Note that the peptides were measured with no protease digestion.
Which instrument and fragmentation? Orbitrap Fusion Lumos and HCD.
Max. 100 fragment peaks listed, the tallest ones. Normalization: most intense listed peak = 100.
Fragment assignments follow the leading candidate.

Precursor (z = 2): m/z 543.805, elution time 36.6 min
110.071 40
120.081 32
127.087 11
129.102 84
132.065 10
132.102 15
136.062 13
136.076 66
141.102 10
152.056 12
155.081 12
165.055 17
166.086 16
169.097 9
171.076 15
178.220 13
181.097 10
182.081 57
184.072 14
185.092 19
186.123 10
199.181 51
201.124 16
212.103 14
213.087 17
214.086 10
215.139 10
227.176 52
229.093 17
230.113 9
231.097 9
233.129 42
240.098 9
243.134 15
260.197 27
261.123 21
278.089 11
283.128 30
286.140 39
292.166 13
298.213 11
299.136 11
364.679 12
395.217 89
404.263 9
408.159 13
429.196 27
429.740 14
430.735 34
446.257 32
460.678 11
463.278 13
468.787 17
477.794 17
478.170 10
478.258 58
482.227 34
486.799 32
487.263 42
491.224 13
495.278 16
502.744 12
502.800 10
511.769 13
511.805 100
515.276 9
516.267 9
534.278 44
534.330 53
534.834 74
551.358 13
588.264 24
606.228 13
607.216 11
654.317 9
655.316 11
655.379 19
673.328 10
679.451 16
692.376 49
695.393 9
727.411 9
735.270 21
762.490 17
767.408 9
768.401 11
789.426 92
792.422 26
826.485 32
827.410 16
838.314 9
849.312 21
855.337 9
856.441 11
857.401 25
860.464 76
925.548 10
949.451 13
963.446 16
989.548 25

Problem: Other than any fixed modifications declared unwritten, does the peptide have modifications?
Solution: Yes, the peptide bears oxidation on M3.

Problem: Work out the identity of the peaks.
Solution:
- y1 +I, 132.102
- y2 +K, 260.197
- y4 +KY, 551.358
- y5 +K, 679.451
- y6 +M(+15.99), 826.485
- y7 +Y, 989.548
- y7++, 495.278
- b2 +PY, 261.123
- b3 +M(+15.99), 408.159
- b6 +KKY, 827.410
- b7++ +K, 478.258
- y4-NH3, 534.330
- y6-CH4SO, 762.490
- y7-CH4SO, 925.548
- y7-CH4SO++, 463.278
- a2, 233.129
- precursor-CH4SO++, 511.805
- imm(Y), 136.076

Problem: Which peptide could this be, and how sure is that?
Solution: PYM(+15.99)KKYKI
Certainty: near certain

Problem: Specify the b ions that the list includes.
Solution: b2, b3, b6 and b7.

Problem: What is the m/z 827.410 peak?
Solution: The peak at m/z 827.410 comes from b6, that is, the first 6 residues (PYMKKY), charge 1+.

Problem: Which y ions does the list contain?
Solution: y1, y2, y4, y5, y6 and y7.

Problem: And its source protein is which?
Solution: Methylsterol monooxygenase 1 (MSMO1, Q15800), residues 76 to 83.